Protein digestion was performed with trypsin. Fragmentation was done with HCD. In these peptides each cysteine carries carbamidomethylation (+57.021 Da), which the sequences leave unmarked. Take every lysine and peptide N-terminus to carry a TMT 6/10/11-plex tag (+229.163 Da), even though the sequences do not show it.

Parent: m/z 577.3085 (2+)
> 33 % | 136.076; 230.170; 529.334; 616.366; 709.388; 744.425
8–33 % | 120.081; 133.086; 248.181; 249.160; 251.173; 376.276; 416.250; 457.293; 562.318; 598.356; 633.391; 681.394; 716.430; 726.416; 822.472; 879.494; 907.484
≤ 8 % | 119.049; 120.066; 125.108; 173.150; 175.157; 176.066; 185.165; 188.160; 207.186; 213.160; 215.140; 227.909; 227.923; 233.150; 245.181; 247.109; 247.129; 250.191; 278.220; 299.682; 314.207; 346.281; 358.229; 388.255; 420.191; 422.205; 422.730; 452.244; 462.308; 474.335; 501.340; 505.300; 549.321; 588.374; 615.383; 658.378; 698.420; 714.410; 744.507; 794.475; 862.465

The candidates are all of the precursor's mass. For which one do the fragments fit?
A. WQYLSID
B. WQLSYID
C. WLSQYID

Answer: C
Matching b and y ions: 3 for A, 4 for B and 6 for C.

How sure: probable
Peak assignments: 136.076 (Y immonium), 230.170 (whole tag), 247.129 (y2), 388.255 (a1), 416.250 (b1), 501.340 (a2), 529.334 (b2), 588.374 (a3), 598.356 (b3-H2O), 616.366 (b3), 716.430 (a4), 726.416 (b4-H2O), 744.425 (b4), 879.494 (a5), 907.484 (b5)